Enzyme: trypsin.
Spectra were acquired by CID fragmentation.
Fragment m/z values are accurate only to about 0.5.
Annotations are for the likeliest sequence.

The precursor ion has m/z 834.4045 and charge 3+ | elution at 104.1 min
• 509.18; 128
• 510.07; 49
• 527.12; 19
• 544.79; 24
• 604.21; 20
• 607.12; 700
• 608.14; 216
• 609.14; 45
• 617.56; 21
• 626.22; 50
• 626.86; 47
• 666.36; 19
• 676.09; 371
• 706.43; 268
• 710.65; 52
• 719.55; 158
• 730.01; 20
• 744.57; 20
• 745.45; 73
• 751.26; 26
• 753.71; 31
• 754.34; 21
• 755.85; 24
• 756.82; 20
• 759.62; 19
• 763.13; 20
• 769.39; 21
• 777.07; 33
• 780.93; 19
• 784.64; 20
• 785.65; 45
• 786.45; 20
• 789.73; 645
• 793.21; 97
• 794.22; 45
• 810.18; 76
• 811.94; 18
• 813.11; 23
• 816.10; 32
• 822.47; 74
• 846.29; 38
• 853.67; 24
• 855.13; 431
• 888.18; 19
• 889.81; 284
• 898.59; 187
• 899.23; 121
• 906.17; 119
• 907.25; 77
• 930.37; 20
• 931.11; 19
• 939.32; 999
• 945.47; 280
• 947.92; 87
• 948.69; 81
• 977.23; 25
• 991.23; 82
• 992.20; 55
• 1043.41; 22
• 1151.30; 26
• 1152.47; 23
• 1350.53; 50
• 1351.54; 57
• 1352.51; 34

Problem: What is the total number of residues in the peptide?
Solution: A total of 21 residues.

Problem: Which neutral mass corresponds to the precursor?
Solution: In daltons, 2500.192, from (m/z − 1.00728) × 3.

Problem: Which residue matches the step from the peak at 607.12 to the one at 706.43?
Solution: The observed gap, 99.31, agrees with the residue mass of valine (V), 99.07.

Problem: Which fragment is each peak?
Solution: y5 607.12, y6 706.43, y7 793.21, y9 977.23, y11 1151.30, y14^2 755.85, b3 604.21, b7 991.23, b10 1350.53, b10^2 676.09, b11^2 719.55, b14^2 855.13, b15^2 898.59, b16^2 947.92, y5-98 509.18, b13-18^2 789.73, b16-18^2 939.32, b15-18^2 or b15-17^2 889.81, y8 or y17^2 906.17, y7 13C 794.22, b7 13C 992.20

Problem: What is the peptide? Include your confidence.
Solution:
#1 [TMT6plex]-TC[Carbamidomethyl]LSEGNPYVSSALSVPAS[Phospho]PR | 0.99

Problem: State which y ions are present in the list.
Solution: y5, y6, y7, y9, y11 and y14.

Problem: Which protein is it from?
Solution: Pleckstrin homology-like domain family B member 2 (Phldb2, Q8K1N2), residues 315 to 335.

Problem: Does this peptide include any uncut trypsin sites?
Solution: Missed sites: 0.